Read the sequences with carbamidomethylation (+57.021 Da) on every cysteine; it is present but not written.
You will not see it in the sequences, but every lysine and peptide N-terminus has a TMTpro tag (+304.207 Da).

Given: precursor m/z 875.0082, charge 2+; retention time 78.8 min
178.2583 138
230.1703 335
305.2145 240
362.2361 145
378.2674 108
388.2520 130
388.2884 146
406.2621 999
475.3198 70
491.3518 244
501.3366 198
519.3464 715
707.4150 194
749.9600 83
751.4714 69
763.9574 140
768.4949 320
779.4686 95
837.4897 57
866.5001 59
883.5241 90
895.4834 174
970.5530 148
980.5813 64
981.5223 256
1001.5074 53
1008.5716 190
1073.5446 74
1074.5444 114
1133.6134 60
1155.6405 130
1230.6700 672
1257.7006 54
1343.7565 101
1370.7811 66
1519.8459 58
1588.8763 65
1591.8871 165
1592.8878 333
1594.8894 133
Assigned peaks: whole tag 305.21; a1 378.27; b1 406.26; a2 491.35; b2-H2O 501.34; b2 519.35; b7^2 707.42; y4-NH3 751.47; b8^2 763.96; y4 768.49; b4 779.47; b9^2 837.49; b5 866.50; y5 883.52; internal PYSDK 895.48; y6 970.55; b6 981.52; internal PYSDKL 1008.57; y7 1133.61; y8 1230.67; y9 1343.76
ID: TIPYSDKLFG
Conf.: firm, 99%
PTMs: only the fixed ones
Chemical formula: C70[13C]14H131N13[15N]4O22
Calculated monoisotopic mass: 1748.0006 Da
Precursor mass error: +0.7 ppm
Backbone bonds with an ion: 9 of 9
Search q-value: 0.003
Protein: MICOS complex subunit Mic60 (Immt, Q8CAQ8)
Measured neutral mass: 1748.002 Da
Termini: one end was not made by the enzyme

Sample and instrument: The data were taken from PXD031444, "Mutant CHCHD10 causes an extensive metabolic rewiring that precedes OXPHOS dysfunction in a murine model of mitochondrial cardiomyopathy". Derived from Mus musculus. Recorded for this sample: material: heart. Proteins were digested with trypsin. Precursors were fragmented using HCD; instrument: Orbitrap Fusion Lumos.